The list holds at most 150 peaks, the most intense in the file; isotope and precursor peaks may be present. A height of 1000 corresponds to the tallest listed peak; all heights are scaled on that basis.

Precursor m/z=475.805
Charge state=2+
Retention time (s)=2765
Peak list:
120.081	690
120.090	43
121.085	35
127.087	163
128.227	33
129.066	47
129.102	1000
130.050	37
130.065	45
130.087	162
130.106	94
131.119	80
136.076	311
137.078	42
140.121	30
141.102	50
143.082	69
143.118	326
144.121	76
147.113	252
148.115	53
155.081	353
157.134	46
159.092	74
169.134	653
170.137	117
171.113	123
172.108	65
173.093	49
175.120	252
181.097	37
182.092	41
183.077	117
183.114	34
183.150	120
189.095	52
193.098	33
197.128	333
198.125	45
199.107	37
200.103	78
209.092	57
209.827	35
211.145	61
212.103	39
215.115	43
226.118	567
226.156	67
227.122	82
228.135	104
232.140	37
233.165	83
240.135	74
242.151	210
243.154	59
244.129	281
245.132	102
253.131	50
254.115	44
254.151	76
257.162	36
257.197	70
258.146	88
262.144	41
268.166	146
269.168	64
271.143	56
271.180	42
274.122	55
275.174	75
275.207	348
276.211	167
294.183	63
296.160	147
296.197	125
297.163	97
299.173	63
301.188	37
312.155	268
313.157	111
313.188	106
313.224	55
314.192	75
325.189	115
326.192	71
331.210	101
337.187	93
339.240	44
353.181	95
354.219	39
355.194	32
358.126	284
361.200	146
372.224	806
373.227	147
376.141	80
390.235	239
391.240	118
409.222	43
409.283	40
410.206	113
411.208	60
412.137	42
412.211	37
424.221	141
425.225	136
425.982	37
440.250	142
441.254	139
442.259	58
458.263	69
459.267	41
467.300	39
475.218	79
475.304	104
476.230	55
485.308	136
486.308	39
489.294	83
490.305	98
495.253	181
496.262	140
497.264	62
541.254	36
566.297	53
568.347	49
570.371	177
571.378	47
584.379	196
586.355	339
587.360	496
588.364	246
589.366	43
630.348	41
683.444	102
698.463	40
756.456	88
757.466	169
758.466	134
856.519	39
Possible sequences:
#1 LGPVVLPQK: very high
Modifications: none | Theoretical neutral mass: 949.5961 Da | Intensity explained: 22% | Bonds covered: 7 of 8
Annotation:
* 129.102 = y_1-H2O
* 130.087 = y_1-NH3
* 143.118 = a_2
* 144.121 = a_2 M+1
* 147.113 = y_1
* 148.115 = y_1 M+1
* 171.113 = b_2
* 257.162 = y_2-H2O
* 258.146 = y_2-NH3
* 268.166 = b_3
* 269.168 = b_3 M+1
* 275.174 = y_2
* 355.194 = y_3-NH3
* 372.224 = y_3
* 373.227 = y_3 M+1
* 467.300 = y_4-H2O
* 485.308 = y_4
* 486.308 = y_4 M+1
* 584.379 = y_5
* 683.444 = y_6

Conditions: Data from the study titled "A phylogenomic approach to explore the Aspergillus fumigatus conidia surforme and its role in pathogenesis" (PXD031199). Experimental condition: material: conidial surface peptides (trypsin shaving); medium: potato dextrose agar. Enzyme used for proteolysis: trypsin. Recorded on Q Exactive HF.